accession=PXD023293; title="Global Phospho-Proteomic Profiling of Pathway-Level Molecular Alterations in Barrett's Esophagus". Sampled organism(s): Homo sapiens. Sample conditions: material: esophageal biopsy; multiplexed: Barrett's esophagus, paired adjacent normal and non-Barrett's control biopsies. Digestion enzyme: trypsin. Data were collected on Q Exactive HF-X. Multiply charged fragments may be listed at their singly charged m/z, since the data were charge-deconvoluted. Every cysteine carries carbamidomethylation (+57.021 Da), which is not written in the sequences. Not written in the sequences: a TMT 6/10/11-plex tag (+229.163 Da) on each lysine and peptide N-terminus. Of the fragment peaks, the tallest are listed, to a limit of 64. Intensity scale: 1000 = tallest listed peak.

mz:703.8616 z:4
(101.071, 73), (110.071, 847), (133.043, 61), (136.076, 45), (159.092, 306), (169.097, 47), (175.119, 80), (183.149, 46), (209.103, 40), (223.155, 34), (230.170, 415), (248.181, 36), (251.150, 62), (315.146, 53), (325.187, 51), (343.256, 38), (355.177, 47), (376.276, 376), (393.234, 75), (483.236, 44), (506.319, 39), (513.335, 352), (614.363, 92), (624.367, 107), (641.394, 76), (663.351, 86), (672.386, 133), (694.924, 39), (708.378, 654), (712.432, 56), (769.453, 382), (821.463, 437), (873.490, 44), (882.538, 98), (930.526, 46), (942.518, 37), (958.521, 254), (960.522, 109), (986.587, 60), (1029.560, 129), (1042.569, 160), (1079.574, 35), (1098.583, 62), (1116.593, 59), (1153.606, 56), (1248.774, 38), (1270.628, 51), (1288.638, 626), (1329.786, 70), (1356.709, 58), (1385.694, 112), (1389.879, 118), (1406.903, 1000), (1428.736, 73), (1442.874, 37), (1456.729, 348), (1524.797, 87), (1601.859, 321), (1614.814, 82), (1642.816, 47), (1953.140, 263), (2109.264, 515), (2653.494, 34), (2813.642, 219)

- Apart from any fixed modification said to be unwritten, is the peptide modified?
  No, none.

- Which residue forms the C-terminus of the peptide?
  Lysine [K].

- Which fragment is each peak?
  {"y1": 376.276, "y2": 513.335, "y3": 641.394, "y4": 712.432, "y5": 769.453, "y6": 882.538, "y7": 1042.569, "y9": 1356.709, "y11": 1524.797, "b1": 393.234, "b2": 506.319, "b4": 708.378, "b5": 821.463, "b6": 958.521, "b7": 1029.560, "b8": 1116.593, "b10": 1288.638, "b11": 1385.694, "b12": 1456.729, "b13": 1642.816, "y3-NH3": 624.367, "y8-NH3": 1153.606, "b8-H2O": 1098.583, "b10-H2O": 1270.628, "a6": 930.526, "a12": 1428.736, "a13": 1614.814, "internal PA": 169.097, "internal HA": 209.103, "internal LH-CO": 223.155, "internal LH": 251.150, "internal WQ": 315.146, "internal PAW": 355.177, "internal PAWQ": 483.236, "imm(Q)": 101.071, "imm(H)": 110.071, "imm(C(cam))": 133.043, "imm(Y)": 136.076, "imm(W)": 159.092, "cleaved tag": 230.170}

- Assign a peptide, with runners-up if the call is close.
  YLSDLHASGDPAWQCIGAQHK - 99%

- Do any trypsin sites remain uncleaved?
  Missed cleavages: none.

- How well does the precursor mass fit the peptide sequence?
  Calc. m/z 703.8615, error +0.2 ppm.